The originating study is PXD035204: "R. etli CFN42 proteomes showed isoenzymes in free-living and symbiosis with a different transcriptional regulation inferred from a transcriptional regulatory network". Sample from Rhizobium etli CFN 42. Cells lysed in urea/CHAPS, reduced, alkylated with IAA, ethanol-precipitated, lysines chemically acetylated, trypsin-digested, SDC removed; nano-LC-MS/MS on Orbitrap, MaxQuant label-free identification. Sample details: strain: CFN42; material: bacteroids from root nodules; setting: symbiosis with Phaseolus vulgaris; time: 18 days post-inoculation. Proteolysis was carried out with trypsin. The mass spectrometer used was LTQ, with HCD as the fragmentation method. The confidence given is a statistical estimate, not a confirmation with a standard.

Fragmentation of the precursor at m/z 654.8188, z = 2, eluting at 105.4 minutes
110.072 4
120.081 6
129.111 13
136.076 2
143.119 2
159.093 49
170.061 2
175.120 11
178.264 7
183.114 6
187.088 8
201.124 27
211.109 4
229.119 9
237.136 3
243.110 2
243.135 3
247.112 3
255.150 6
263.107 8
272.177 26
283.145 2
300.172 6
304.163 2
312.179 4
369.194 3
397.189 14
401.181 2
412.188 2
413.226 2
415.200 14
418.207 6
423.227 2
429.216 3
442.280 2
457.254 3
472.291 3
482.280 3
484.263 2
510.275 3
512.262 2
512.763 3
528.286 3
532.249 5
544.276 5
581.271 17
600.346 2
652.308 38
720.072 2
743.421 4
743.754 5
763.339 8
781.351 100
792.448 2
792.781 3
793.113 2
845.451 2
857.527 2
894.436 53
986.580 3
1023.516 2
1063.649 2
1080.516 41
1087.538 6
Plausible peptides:
1. EVWIEAYNER | very strong, 99%
Modified residues: none; Molecular formula: C59H85N15O19; Monoisotopic mass: 1307.6146 Da; Explained intensity: 75%; Bond coverage: 8 of 9; Observed mass: 1307.623 Da; Order taken from the database: E1-V2
Peak annotations: y6 (781.351) | y7 (894.436) | imm W (159.093) | y8 (1080.516) | y5 (652.308) | a2 (201.124) | internal WI-CO (272.177) | y4 (581.271) | b3-H2O (397.189) | b3 (415.200) | y1 (175.120) | b2 (229.119) | y6-H2O (763.339) | internal WI (300.172) | y3 (418.207) | y8-NH3^2 (532.249) | b2-H2O (211.109) | internal IE (243.135) | b4 (528.286) | b4-H2O (510.275) | internal WIE (429.216) | imm Y (136.076) | y2 (304.163) | y3-NH3 (401.181)